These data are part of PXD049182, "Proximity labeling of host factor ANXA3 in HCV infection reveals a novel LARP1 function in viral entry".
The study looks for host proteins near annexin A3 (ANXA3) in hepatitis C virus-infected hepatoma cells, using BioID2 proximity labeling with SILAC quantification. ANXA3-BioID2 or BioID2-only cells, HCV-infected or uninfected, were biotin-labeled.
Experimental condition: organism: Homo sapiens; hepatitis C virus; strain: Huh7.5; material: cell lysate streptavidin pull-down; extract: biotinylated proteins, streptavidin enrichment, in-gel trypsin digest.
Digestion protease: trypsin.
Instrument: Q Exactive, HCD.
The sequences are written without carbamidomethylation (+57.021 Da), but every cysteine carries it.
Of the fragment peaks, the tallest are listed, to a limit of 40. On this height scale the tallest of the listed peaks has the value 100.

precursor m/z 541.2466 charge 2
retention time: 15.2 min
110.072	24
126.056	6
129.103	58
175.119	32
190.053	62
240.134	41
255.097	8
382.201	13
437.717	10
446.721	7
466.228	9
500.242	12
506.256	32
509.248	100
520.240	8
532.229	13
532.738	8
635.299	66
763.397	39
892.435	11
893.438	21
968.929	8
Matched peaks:
mz,ion
175.119,y1 +R
506.256,y4 +ETT
635.299,y5 +E
763.397,y6 +K
382.201,y6++
892.435,y7 +E
446.721,y7++
190.053,b1 +[Acetyl]-M[Oxidation]
437.717,y7-H2O++
255.097,b2-CH4SO
509.248,p-CH4SO++
532.738,p-NH3++
Assignment: [Acetyl]-M[Oxidation]EKEETTR
Estimated probability: 99%
Mods: acetylation on the N-terminus and oxidation on M1
Monoisotopic mass: 1080.4757 Da
Precursor mass error: +2.7 ppm
Intensity explained: 66%
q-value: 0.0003
Protein match: Neuroblast differentiation-associated protein AHNAK (AHNAK, Q09666)
Measured neutral mass: 1080.479 Da